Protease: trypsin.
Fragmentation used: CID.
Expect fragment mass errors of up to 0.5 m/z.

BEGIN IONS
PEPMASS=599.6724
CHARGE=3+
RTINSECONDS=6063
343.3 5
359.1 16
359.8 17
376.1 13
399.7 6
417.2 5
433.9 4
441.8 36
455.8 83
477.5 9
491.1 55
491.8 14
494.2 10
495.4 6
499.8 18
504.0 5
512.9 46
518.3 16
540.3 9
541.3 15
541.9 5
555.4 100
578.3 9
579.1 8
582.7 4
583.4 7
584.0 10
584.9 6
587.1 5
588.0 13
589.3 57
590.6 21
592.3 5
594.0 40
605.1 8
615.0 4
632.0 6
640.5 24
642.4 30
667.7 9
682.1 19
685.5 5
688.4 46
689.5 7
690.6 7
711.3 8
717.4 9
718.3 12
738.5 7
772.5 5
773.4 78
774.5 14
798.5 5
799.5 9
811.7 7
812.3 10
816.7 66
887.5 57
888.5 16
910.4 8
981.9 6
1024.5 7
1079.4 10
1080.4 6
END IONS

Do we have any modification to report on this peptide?
Yes. To be listed: a TMT 6/10/11-plex tag on the N-terminus.

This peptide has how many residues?
A total of 13 residues.

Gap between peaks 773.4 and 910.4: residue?
Spacing 137.0 -> histidine (H), residue mass 137.1.

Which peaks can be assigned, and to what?
| m/z | ion |
|---|---|
| 555.4 | b7++ |
| 455.8 | b5++ |
| 773.4 | b4 |
| 589.3 | y5 |
| 887.5 | y8 |
| 491.1 | b6++ |
| 688.4 | y6 |
| 512.9 | y9++ |
| 594.0 | precursor-H2O+++ |
| 642.4 | b3 |
| 640.5 | b9++ |
| 682.1 | b10-H2O++ |
| 888.5 | y8 isotope |
| 518.3 | y4 |
| 774.5 | b4 isotope |
| 812.3 | b12++ |
| 578.3 | y10++ |
| 605.1 | b8++ |
| 910.4 | b5 |
| 738.5 | b11-H2O++ |
| 689.5 | y6 isotope |
| 1024.5 | y9 |
| 399.7 | y7-H2O++ |
| 798.5 | y7-H2O |
| 417.2 | y3 |
| 343.3 | b1 |

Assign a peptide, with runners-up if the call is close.
  (+229.16)-LWLMHAQVATIER (0.99)

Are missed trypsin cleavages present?
None present.

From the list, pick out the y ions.
y3, y4, y5, y6, y8, y9 and y10.

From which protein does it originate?
Leucine-rich repeat-containing protein 4B (LRRC4B, Q9NT99, Homo sapiens), residues 258 to 270; number of other genes with the same peptide: 1.

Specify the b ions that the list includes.
b1, b3, b4, b5, b6, b7, b8, b9 and b12.